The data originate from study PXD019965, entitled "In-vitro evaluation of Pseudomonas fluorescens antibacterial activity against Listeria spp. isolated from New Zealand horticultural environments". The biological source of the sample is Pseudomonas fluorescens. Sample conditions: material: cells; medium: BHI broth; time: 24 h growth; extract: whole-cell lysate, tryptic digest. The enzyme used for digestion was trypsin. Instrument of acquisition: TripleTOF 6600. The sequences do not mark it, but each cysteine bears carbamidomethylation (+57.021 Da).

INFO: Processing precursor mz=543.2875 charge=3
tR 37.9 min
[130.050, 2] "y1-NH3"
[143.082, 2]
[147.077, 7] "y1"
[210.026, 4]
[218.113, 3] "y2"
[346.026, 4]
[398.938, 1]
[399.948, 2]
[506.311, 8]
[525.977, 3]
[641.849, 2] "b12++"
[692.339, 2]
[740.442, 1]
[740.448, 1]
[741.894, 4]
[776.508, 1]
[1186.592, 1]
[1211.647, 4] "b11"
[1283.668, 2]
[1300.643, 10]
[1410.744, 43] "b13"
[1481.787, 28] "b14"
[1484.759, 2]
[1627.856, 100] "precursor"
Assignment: AVNRRVEASVEAQAQ, probability 90%
Elemental formula: C66H114N24O24 | Precursor mass error: -1.9 ppm | Explained intensity: 80% | Bond coverage: 4 of 14